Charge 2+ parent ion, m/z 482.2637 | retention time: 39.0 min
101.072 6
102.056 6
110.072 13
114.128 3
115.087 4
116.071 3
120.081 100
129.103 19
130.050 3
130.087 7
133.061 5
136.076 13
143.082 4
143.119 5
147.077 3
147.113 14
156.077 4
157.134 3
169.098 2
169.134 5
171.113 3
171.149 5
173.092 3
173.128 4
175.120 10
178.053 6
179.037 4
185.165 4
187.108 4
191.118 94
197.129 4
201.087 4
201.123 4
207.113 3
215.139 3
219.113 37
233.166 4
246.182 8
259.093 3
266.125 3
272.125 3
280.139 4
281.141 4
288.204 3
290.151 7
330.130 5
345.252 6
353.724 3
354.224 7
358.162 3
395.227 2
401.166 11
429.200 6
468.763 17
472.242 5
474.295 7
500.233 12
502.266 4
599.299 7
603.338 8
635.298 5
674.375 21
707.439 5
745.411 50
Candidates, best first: {"AFAAEEVVK": "99%"}
Chemical formula: C44H70N10O14
Calculated mass: 962.5073 Da
Matched intensity: 68%
Backbone bonds with an ion: 7 of 8
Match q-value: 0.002
Neutral mass: 962.513 Da
Marked peaks:
* 120.081 = imm. F
* 191.118 = a2
* 745.411 = y7
* 219.113 = b2
* 674.375 = y6
* 129.103 = y1-H2O
* 147.113 = y1
* 401.166 = int AAEE
* 246.182 = y2
* 603.338 = y5
* 130.087 = y1-NH3
* 290.151 = b3
* 474.295 = y4
* 429.200 = int AEEV
* 102.056 = imm. E
* 345.252 = y3
* 330.130 = int AEE
* 143.082 = int AA
* 115.087 = int AA-CO
* 201.087 = int AE
* 173.092 = int AE-CO
* 358.162 = int EEV
* 272.125 = int AAE
* 259.093 = int EE

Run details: The digesting enzyme was trypsin. Instrument: Q Exactive (fragmentation by HCD).